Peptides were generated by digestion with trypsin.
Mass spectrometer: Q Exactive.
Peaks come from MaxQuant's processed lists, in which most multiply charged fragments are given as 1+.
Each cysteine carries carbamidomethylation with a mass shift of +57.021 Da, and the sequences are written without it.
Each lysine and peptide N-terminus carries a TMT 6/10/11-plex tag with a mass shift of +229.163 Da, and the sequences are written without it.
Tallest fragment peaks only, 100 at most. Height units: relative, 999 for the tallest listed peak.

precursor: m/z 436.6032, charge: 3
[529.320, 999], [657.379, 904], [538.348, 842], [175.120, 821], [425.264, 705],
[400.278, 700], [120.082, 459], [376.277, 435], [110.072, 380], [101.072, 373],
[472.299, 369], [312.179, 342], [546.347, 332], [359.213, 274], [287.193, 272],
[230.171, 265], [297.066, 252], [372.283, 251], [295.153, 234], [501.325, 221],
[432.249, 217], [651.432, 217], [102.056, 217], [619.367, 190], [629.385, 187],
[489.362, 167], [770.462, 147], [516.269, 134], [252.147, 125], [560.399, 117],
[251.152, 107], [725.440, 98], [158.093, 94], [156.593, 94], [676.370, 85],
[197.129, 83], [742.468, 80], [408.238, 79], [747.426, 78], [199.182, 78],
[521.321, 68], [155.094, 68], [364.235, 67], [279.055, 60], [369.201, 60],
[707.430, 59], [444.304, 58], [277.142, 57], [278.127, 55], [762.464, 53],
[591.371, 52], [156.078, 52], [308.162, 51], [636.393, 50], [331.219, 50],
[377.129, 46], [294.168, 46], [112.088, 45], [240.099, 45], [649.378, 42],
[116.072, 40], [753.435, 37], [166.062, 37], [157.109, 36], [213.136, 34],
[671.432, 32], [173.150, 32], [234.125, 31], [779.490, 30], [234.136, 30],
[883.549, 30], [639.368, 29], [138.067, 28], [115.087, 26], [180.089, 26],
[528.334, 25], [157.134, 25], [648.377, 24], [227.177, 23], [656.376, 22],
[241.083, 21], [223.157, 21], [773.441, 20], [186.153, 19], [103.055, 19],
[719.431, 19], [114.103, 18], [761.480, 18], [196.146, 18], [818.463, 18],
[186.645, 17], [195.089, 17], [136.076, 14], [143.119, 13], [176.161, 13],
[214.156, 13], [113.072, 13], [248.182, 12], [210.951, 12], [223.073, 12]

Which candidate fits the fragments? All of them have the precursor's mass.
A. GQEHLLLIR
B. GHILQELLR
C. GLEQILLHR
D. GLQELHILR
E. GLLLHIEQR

Choice C, GLEQILLHR.

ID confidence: firm
Interpreted peaks: Imm-Q at 101.07, Imm-E at 102.06, Imm-H at 110.07, Imm-R-NH3 at 112.09, y2 2+ at 156.59, y1-H2O at 157.11, y1-NH3 at 158.09, y1 at 175.12, internal IL-CO at 199.18, y3 2+ at 213.14, internal LH-CO at 223.16, internal IL at 227.18, cleaved tag at 230.17, internal LH at 251.15, b1 at 287.19, y2-H2O at 294.17, y2-NH3 at 295.15, y2 at 312.18, internal LLH at 364.24, a2 at 372.28, b2 at 400.28, y3-NH3 at 408.24, y3 at 425.26, a3 at 501.33, y4-NH3 at 521.32, b3 at 529.32, y4 at 538.35, a4 at 629.39, b4-H2O at 639.37, y5 at 651.43, b4 at 657.38, a5 at 742.47, b5-NH3 at 753.44, y6-NH3 at 762.46, b5 at 770.46, y6 at 779.49, b6 at 883.55